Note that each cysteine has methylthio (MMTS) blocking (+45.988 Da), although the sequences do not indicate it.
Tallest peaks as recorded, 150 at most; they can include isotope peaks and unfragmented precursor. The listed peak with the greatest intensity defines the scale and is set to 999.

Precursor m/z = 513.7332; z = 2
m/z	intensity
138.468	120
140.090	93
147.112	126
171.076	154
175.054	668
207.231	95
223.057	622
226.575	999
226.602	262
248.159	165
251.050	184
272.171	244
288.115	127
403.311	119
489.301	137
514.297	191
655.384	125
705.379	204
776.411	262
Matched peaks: y1 +K 147.112; y2 +T 248.159; y4 +LQ 489.301; y6 +TD 705.379; y7 +A 776.411; b2 +TC 251.050; a2 223.057; internal-ATD 288.115
What it could be:
1. TCATDLQTK, probability 0.99
PTMs: only the fixed ones | Formula: C40H71N11O16S2 | Theoretical neutral mass: 1025.4522 Da | Explained intensity: 37% | Backbone bonds with an ion: 5 of 8 | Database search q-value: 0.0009 | Protein: 3'(2'),5'-bisphosphate nucleotidase 1 (BPNT1, O95861) | Location: 41-49 | Neutral mass: 1025.452 Da | Residues whose order the peaks leave open: T1-C2, T4-D5, L6-Q7

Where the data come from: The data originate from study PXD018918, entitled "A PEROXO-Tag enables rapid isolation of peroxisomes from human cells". The specimen is from Homo sapiens. The study introduces a peroxisome-targeted 3XHA epitope tag (PEROXO-Tag) and an anti-HA immunoprecipitation workflow for rapid isolation of peroxisomes from HEK293T cells, characterised by proteomics. The sample: strain: HEK293T; material: whole-cell lysate; extract: none (whole-cell digest); pool: Control-PEROXO and HA-PEROXO cells combined, high pH fractionated. Digestion of the proteins employed trypsin. Mass spectrometer used: Q Exactive HF-X.